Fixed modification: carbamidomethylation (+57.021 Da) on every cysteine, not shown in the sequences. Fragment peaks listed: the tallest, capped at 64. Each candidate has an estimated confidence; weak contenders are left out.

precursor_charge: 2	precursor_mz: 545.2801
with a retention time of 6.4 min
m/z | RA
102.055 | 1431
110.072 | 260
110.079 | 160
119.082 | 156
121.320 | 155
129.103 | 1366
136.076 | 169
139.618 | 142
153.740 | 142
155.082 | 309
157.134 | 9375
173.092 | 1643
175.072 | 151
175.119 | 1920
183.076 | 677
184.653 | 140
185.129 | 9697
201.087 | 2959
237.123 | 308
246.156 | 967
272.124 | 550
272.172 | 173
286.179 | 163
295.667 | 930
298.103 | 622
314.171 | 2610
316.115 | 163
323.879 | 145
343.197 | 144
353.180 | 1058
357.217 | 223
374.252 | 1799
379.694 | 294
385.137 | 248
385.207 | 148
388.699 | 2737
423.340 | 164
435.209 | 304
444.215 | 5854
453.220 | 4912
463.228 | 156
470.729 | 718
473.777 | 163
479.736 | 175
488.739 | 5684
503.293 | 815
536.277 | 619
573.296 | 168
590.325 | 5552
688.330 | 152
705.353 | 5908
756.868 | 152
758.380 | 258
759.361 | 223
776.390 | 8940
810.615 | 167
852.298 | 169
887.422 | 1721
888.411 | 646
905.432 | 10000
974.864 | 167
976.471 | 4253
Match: LAEADSEKAR [secure, 99%]
Modifications: none
Elemental formula: C44H76N14O18
Calculated monoisotopic mass: 1088.5462 Da
Measured neutral mass: 1088.546 Da
Order not shown by the fragments: none
Ion assignments:
175.119,y1
246.156,y2
374.252,y3
503.293,y4
590.325,y5
295.667,y5++
705.353,y6
353.180,y6++
776.390,y7
388.699,y7++
905.432,y8
453.220,y8++
976.471,y9
488.739,y9++
185.129,b2
314.171,b3
385.207,b4
573.296,y5-NH3
688.330,y6-NH3
758.380,y7-H2O
759.361,y7-NH3
379.694,y7-H2O++
887.422,y8-H2O
888.411,y8-NH3
444.215,y8-H2O++
479.736,y9-H2O++
157.134,a2
286.179,a3
536.277,p-H2O++
173.092,AE-CO internal
183.076,AE-H2O internal
201.087,AE internal
272.124,AEA internal
298.103,EAD-H2O internal
316.115,EAD internal
102.055,Imm-E

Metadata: Origin (species): Homo sapiens. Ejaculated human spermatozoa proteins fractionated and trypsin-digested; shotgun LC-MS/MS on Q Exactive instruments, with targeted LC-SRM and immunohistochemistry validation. Sample conditions: material: ejaculated spermatozoa. enzyme=trypsin. Spectra were acquired by HCD fragmentation.